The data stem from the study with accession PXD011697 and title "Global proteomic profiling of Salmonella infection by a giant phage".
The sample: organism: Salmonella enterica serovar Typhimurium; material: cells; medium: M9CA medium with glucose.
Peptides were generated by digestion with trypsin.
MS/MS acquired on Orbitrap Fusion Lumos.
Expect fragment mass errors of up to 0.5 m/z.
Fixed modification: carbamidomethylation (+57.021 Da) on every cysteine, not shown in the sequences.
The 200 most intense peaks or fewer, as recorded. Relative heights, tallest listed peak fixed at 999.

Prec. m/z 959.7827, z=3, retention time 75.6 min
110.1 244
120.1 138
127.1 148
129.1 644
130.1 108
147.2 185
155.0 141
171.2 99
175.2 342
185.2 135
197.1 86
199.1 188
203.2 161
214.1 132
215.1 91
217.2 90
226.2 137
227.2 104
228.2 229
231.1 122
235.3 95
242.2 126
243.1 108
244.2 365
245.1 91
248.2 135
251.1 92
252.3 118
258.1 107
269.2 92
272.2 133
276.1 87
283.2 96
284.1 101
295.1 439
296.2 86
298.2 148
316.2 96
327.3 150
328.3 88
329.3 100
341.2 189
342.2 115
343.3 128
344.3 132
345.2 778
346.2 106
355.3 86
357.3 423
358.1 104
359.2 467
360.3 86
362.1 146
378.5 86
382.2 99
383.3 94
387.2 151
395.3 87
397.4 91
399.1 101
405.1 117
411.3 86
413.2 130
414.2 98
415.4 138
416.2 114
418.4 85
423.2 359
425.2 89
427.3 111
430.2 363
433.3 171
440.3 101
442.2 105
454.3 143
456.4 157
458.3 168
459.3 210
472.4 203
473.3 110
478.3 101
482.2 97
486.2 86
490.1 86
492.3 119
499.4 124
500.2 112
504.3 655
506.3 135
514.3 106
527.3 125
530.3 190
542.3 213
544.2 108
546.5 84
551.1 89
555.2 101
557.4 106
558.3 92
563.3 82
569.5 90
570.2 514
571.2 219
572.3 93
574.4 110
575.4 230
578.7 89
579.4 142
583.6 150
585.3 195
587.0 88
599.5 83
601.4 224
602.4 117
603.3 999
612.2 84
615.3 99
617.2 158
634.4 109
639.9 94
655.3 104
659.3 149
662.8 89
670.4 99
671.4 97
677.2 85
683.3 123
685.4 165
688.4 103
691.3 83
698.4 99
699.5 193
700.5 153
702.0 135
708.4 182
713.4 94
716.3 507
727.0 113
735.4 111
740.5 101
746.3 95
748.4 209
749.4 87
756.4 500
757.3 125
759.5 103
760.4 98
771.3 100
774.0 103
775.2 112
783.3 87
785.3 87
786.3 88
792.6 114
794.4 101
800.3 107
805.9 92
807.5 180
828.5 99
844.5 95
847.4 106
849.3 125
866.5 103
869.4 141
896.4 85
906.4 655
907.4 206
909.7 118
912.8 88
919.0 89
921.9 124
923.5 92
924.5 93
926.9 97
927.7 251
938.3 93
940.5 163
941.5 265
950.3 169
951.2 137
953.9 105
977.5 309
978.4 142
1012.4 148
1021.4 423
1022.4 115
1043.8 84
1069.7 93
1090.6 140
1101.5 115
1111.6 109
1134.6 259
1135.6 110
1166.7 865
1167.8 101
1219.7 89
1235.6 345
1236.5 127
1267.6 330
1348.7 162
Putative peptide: GPNM(+15.99)M(+15.99)IDEDTHSHLTPEAIPELLER
Match probability: 90%
Modifications: oxidation on M4 and oxidation on M5
Formula: C121H193N33O44S2
Cleavages seen: 13 of 24
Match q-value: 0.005
Measured neutral mass: 2876.326 Da
Order not fixed by the main ion series: G1-P2, I6-S12, H13-L14, L22-E24
Peak annotations:
110.1	H immonium
155.0	b2
175.2	y1
269.2	b3
530.3	y4
563.3	b5
659.3	y5
756.4	y6
757.3	y6 isotope
759.5	y13++
805.9	b14++
869.4	y7
940.5	y8
1069.7	y9
1166.7	y10
1167.8	y10 isotope
1267.6	y11